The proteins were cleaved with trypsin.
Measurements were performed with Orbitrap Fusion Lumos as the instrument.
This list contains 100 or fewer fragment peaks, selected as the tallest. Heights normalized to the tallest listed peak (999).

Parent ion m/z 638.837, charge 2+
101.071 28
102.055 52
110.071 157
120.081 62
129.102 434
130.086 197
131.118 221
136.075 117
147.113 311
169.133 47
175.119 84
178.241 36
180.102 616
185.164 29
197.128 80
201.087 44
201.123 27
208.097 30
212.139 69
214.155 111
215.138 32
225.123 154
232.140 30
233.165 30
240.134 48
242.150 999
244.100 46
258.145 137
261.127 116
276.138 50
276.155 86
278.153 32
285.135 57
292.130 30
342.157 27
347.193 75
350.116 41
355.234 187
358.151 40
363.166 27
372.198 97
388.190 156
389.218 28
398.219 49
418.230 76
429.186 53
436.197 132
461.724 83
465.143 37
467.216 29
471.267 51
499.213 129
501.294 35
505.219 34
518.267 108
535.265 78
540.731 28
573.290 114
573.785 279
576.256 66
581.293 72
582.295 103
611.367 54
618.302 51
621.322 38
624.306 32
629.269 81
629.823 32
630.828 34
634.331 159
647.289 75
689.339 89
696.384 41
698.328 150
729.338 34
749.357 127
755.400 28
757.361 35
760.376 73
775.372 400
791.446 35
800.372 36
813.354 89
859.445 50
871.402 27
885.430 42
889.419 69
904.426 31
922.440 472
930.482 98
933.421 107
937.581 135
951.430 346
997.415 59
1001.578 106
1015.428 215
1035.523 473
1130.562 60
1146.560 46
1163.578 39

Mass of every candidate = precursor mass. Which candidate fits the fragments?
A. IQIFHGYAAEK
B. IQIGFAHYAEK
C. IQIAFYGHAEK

A = IQIFHGYAAEK. b and y ions that find a matching peak: 19 for A, 13 for B and 13 for C.

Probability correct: 0.99
Fragment annotation: 101.07 = imm Q; 102.06 = imm E; 110.07 = imm H; 120.08 = imm F; 129.10 = y1-H2O; 130.09 = y1-NH3; 136.08 = imm Y; 147.11 = y1; 201.09 = internal AE; 214.16 = a2; 225.12 = b2-NH3; 242.15 = b2; 258.15 = y2-H2O; 276.16 = y2; 285.14 = internal FH; 292.13 = internal GYA; 342.16 = internal FHG; 347.19 = y3; 355.23 = b3; 358.15 = internal HGY; 363.17 = internal GYAA; 388.19 = y7++; 389.22 = internal QIF; 398.22 = internal IFH; 418.23 = y4; 429.19 = internal HGYA; 461.72 = y8++; 505.22 = internal FHGY; 518.27 = y9++; 573.29 = y10-H2O++; 573.79 = y10-NH3++; 581.29 = y5; 582.30 = y10++; 696.38 = b6; 757.36 = y7-H2O; 775.37 = y7; 859.45 = b7; 904.43 = y8-H2O; 922.44 = y8; 930.48 = b8; 1035.52 = y9; 1130.56 = b10; 1146.56 = y10-NH3; 1163.58 = y10